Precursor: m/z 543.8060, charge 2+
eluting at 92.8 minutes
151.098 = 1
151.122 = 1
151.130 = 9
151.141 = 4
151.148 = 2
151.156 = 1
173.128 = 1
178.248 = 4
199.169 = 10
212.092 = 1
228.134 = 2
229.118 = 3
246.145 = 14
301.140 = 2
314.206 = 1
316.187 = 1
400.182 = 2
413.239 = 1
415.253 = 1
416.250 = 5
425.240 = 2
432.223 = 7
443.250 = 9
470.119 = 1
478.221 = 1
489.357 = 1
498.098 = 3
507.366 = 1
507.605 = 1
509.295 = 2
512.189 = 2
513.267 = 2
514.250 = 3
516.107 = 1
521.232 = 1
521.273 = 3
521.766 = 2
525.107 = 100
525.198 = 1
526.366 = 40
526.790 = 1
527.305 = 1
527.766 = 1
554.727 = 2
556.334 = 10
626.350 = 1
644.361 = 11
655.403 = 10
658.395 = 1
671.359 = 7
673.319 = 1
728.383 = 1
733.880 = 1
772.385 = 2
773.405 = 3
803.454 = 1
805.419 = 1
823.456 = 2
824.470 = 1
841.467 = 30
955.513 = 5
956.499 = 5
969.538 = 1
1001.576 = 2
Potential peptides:
1. SLLELDGINL (0.99)
Modified residues: none
Bonds covered: 7 of 9
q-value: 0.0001
Protein: von Willebrand factor D and EGF domain-containing protein (VWDE, Q8N2E2)
Protein positions: 249-258
Taxon: Homo sapiens
Residues whose order the peaks leave open: S1-L3
Peak assignments:
173.128 → a2
228.134 → y2-H2O
229.118 → y2-NH3
246.145 → y2
314.206 → b3
400.182 → int DGIN
415.253 → a4
416.250 → y4
425.240 → b4-H2O
443.250 → b4
513.267 → y5-H2O
514.250 → y5-NH3
556.334 → b5
626.350 → y6-H2O
644.361 → y6
671.359 → b6
728.383 → b7
773.405 → y7
823.456 → b8-H2O
841.467 → b8
955.513 → b9

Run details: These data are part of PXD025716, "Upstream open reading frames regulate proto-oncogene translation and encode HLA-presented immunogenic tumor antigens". Sample species: Homo sapiens. Immunopeptidome study searching for HLA class I ligands derived from upstream open reading frames (uORFs) in malignant and benign tissues to find tumor-associated antigens. This deposit holds only benign CD34-enriched hematopoietic progenitor cells from five donors, each measured in 3 to 5 technical replicate injections. Sample details: material: CD34-enriched hematopoietic progenitor cells from mobilized blood; clinical group: benign (no hematological malignancy); extract: HLA class I peptides (W6/32 immunoaffinity); method: nano-LC-MS/MS, Orbitrap Fusion Lumos, CID, positive. The spectra come from peptides that were not subjected to protease digestion. Which fragmentation method? CID.